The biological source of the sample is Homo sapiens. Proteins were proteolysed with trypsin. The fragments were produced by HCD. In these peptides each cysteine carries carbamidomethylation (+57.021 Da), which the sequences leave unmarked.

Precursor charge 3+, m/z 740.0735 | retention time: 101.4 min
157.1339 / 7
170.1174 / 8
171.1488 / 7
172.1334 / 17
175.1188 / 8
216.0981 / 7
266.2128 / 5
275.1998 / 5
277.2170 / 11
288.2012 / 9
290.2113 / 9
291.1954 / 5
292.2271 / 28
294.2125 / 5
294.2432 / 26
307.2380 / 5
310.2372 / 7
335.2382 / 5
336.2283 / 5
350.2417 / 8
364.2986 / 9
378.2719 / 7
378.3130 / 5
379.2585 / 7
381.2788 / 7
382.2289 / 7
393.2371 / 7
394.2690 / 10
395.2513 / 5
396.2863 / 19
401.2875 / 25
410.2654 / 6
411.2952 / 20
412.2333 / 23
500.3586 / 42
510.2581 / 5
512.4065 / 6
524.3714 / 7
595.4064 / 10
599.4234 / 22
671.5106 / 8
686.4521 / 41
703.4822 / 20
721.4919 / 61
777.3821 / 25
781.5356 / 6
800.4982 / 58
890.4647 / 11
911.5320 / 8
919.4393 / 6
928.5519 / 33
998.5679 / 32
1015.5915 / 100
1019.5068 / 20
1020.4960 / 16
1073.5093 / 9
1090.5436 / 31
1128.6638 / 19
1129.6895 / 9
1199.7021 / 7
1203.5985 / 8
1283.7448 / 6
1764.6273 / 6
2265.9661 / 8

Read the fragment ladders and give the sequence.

A precursor at m/z 740.0735 with charge 3+ means a neutral mass of 2217.199 Da.

From a start of water plus a proton (19.018), the y ions read from the C-terminal end:
y1 175.1188: +156.1010 = R
y2 288.2012: +113.0824 = L/I
y3 401.2875: +113.0863 = L/I
y4 500.3586: +99.0711 = V
y5 599.4234: +99.0648 = V
y6 686.4521: +87.0287 = S
y7 800.4982: +114.0461 = N
y8 928.5519: +128.0537 = Q
y9 1015.5915: +87.0396 = S
y10 1128.6638: +113.0723 = L/I
y11 1199.7021: +71.0383 = A
Remainder from the last y ion to MH+: 1018.50 = a stretch of undetermined residues

In the b series, reading runs from the N-terminus and begins at a proton (1.007):
b 777.3821: +776.3748 = a stretch of undetermined residues
b 890.4647: +113.0826 = L/I
b 1019.5068: +129.0421 = E
b 1090.5436: +71.0368 = A

What the steps support is [776.3748 Da]LEALSQNSVVLLR; they leave the rest open. Leu and Ile weigh the same, so both are written L.

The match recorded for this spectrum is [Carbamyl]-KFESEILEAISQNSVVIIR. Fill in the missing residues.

[Carbamyl]-KFESEI accounts for the 776.3748 gap (calc. 776.370).
Peptide mass: 2217.200 Da (calculated).

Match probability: 99%
Labelled peaks:
- 175.12: y1
- 216.10: b3-NH3^2
- 288.20: y2
- 401.29: y3
- 500.36: y4
- 510.26: b8^2
- 599.42: y5
- 686.45: y6
- 777.38: b6
- 800.50: y7
- 890.46: b7
- 911.53: y8-NH3
- 928.55: y8
- 998.57: y9-NH3
- 1015.59: y9
- 1019.51: b8
- 1073.51: b9-NH3
- 1090.54: b9
- 1128.66: y10
- 1199.70: y11